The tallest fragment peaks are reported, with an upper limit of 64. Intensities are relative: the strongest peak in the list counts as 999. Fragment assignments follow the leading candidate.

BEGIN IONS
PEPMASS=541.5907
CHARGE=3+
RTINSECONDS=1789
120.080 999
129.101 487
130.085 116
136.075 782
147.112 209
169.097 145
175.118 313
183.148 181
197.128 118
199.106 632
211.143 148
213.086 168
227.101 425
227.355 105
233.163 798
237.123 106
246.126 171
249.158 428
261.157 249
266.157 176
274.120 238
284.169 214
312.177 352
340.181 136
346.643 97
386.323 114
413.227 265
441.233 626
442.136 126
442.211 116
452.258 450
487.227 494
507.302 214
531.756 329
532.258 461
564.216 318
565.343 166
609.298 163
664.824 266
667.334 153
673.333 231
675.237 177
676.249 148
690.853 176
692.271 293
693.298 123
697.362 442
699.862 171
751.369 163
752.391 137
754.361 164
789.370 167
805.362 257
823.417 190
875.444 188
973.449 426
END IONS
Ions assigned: 175.12 = y1 +R | 312.18 = y2 +H | 413.23 = y3 +T | 564.22 = y4 +C(+47.98) | 692.27 = y5 +Q | 346.64 = y5 2+ | 805.36 = y6 +I | 973.45 = y8 +PA | 487.23 = y8 2+ | 261.16 = b2 +FL | 675.24 = y5-NH3 | 233.16 = a2 | 120.08 = immonium F
Best hit: FLGSSGTPAIQC(+47.98)THR (confidence 0.90)
Formula: C67H107N21O24S | Error: -1.0 ppm | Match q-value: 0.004 | Order taken from the database: F1-L2, G3-T7, P8-A9

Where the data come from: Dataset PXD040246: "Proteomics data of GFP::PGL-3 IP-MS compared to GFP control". The biological source of the sample is Caenorhabditis elegans. Experimental condition: material: embryos; treatment: heat stress (26 °C); extract: GFP-Trap immunoprecipitation. The peptides result from digestion with trypsin. Note that the data were acquired on Orbitrap Exploris 480 with HCD fragmentation.